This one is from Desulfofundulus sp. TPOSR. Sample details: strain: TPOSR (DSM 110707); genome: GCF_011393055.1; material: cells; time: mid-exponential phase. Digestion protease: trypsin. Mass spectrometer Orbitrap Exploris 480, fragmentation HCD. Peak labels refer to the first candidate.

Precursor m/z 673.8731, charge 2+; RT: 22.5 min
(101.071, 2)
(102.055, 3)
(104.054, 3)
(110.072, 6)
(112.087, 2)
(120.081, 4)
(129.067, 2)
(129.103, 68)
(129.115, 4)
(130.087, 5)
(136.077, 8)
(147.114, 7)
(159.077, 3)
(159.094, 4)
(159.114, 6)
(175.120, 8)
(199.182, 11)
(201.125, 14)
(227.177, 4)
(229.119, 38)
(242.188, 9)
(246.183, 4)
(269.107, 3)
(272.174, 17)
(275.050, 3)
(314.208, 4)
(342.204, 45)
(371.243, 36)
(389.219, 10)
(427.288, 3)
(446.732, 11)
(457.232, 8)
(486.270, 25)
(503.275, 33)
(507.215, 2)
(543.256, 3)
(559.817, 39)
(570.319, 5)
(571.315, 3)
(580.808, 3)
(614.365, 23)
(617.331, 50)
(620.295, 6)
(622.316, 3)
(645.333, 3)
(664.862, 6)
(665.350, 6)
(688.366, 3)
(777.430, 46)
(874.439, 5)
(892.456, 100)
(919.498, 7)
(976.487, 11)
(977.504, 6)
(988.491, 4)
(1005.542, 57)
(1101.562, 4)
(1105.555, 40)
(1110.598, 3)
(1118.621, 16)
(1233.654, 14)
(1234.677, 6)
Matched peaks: y1 +R = 175.120, y2 +P = 272.174, y3 +V = 371.243, y4 +D = 486.270, y5 +K = 614.365, y6 +Y = 777.430, y6^2 = 389.219, y7 +D = 892.456, y7^2 = 446.732, y8 +I = 1005.542, y8^2 = 503.275, y9 +I = 1118.621, y9^2 = 559.817, y10 +D = 1233.654, y10^2 = 617.331, b2 +ID = 229.119, b3 +I = 342.204, b5 +ID = 570.319, y7-18 = 874.439, a2 = 201.125, a3 = 314.208, prec-18^2 = 664.862, II-28 internal = 199.182, II internal = 227.177, DIID internal = 457.232, imm. R-17 = 112.087, imm. R = 129.115, imm. Y = 136.077
Peptide: IDIIDYKDVPR - confident
PTMs: none
Calculated monoisotopic mass: 1345.7242 Da
Mass error: +5.6 ppm
Backbone bonds with an ion: 10 of 10
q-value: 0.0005
Residues the ladder does not order: none